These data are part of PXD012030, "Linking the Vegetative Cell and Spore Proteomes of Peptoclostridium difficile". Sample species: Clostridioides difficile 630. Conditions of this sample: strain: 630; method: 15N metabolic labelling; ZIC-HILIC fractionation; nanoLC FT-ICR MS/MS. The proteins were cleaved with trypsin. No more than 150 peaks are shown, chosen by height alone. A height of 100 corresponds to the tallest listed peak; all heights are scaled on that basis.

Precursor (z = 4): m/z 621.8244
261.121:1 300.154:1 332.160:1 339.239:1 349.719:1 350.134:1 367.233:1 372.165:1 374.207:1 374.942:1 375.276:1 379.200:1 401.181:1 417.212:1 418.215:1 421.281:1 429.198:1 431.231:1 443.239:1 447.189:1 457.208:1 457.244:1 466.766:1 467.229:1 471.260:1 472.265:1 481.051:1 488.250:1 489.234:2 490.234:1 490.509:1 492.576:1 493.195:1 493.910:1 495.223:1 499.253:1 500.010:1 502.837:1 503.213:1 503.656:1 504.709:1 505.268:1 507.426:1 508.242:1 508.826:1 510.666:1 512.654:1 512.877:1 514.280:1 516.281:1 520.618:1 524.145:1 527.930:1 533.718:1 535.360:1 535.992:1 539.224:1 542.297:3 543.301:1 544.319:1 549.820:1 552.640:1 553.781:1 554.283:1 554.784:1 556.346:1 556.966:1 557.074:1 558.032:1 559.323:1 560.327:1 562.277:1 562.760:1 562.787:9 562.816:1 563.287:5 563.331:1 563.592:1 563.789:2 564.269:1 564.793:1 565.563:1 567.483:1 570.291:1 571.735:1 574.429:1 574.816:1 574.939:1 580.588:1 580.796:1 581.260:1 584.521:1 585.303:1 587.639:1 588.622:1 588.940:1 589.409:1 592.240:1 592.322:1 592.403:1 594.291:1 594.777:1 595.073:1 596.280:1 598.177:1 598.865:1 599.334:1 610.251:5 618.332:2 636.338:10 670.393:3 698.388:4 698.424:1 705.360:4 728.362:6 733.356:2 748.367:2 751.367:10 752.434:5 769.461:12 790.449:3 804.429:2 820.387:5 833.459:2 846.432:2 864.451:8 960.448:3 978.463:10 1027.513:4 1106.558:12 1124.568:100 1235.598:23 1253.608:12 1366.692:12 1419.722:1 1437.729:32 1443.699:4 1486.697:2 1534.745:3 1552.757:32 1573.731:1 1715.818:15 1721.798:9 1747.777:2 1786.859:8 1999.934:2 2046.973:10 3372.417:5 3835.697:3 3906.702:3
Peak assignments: y3 +TMK at 379.200; y4 +E at 508.242; y5 +K at 636.338; y6 +D at 751.367; y7 +I at 864.451; y8 +Y at 1027.513; y9 +P at 1124.568; y9^2+ at 562.787; y10 +E at 1253.608; y11 +L at 1366.692; y12 +A at 1437.729; y13 +D at 1552.757; y14 +Y at 1715.818; y15 +A at 1786.859; y17 +PY at 2046.973; b5 at 535.360; b6 +Y at 698.424; b6^2+ at 349.719; b7 +A at 769.461; b8^2+ +Y at 466.766; y4-H2O at 490.234; y5-H2O at 618.332; y6-H2O at 733.356; y7-H2O at 846.432; y9-H2O at 1106.558; y9-H2O^2+ at 553.781; y10-H2O at 1235.598; y12-H2O at 1419.722; y13-H2O at 1534.745; b4-NH3 at 421.281; b7-NH3 at 752.434; internal-DAL at 300.154; internal-PYA at 332.160; internal-KPL at 339.239; internal-AYD at 350.134; internal-LPY at 374.207; internal-DALE at 429.198; internal-PLPY at 471.260; internal-PYID at 489.234; internal-PYAY at 495.223; internal-PLPYA at 542.297; internal-PYAYD at 610.251; internal-PLPYAY at 705.360; internal-PLPY 13C at 472.265; internal-PLPYA 13C at 543.301; y9-H2O^2+ 13C at 554.283; y9-H2O^2+ 13C2 at 554.784; y9^2+ 13C at 563.287; y9^2+ 13C2 at 563.789
Best candidate: VKPLPYAYDALEPYIDKETMK
Reliability: firm
Mods: none
Molecular formula: C116H178N24O34S
Precursor error: +1.1 ppm
Share of listed intensity explained: 80%
Protein match: Superoxide dismutase (sodA, Q186I6)
Residues: 34-54
Organism: Clostridioides difficile
Precursor neutral mass: 2483.268 Da